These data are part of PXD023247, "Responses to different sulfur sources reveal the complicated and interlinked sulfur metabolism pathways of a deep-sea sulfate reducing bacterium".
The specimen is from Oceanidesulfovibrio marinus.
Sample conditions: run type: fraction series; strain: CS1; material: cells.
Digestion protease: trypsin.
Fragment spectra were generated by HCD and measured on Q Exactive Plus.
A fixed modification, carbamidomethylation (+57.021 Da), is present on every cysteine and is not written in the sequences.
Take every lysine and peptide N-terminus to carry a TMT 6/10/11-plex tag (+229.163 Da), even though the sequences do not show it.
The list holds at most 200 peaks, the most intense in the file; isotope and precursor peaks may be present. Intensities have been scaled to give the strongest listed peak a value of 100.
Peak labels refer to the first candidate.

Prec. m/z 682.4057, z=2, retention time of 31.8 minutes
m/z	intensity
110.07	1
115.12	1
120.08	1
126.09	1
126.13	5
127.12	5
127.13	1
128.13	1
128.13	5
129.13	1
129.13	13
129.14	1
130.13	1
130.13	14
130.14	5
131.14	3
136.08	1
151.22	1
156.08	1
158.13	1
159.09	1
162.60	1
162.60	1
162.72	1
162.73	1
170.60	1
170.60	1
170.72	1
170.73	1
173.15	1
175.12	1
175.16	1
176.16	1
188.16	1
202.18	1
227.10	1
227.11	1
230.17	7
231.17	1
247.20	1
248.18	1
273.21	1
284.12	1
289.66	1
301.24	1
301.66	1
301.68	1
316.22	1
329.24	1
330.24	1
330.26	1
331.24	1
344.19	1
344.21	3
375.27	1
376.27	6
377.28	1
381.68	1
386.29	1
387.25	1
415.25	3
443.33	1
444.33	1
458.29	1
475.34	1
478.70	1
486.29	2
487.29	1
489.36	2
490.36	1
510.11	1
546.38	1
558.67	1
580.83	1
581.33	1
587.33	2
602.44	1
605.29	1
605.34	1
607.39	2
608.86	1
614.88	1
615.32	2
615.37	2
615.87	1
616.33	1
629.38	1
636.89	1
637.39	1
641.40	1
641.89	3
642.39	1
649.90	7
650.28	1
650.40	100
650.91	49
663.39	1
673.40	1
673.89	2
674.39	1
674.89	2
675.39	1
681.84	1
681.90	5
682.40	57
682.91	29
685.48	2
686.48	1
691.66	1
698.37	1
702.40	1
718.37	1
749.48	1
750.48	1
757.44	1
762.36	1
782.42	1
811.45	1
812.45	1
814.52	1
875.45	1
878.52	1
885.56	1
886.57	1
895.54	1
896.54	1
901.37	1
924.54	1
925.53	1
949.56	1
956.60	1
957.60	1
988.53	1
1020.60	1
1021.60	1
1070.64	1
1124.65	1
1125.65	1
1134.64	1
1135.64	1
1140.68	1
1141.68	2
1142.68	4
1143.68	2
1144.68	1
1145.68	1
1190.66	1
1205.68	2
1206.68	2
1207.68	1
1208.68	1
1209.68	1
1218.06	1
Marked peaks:
| m/z | ion |
|---|---|
| 376.27 | y1 |
| 489.36 | y2 |
| 602.44 | y3 |
| 749.48 | y4 |
| 878.52 | y5 |
| 949.56 | y6 |
| 1020.60 | y7 |
| 344.21 | b1 |
| 415.25 | b2 |
| 486.29 | b3 |
| 762.36 | b5 |
| 875.45 | b6 |
| 988.53 | b7 |
| 685.48 | y4-CH4SO |
| 814.52 | y5-CH4SO |
| 885.56 | y6-CH4SO |
| 956.60 | y7-CH4SO |
| 698.37 | b5-CH4SO |
| 811.45 | b6-CH4SO |
| 924.54 | b7-CH4SO |
| 316.22 | a1 |
| 387.25 | a2 |
| 458.29 | a3 |
| 650.40 | parent-CH4SO++ |
| 673.40 | parent-H2O++ |
| 673.89 | parent-NH3++ |
| 682.40 | parent++ |
| 230.17 | tag ion |
| 126.13 | tag reporter |
| 127.12 | tag reporter |
| 127.13 | tag reporter |
| 128.13 | tag reporter |
| 128.13 | tag reporter |
| 129.13 | tag reporter |
| 129.13 | tag reporter |
| 129.14 | tag reporter |
| 130.13 | tag reporter |
| 130.13 | tag reporter |
| 130.14 | tag reporter |
| 131.14 | tag reporter |
| 231.17 | tag ion 13C |
| 377.28 | y1 13C |
| 487.29 | b3 13C |
| 490.36 | y2 13C |
| 650.91 | parent-CH4SO++ 13C |
| 674.39 | parent-NH3++ 13C |
| 682.91 | parent++ 13C |
| 686.48 | y4-CH4SO 13C |
| 750.48 | y4 13C |
| 886.57 | y6-CH4SO 13C |
| 925.53 | b7-CH4SO 13C |
| 957.60 | y7-CH4SO 13C |
| 1021.60 | y7 13C |
Best candidate: NAAEM[Oxidation]LLK
Certainty: probable, 90%
PTMs: oxidation on M5
Formula: C54[13C]8H108N12[15N]2O17S
Mass error: +1.6 ppm
Matched intensity: 82%
Bond coverage: 7 of 7
Protein: ABC transporter substrate-binding protein (DQK91_13695, A0A6P1ZF97)
Location: 45-52
Species: Oceanidesulfovibrio marinus
Residues whose order the peaks leave open: none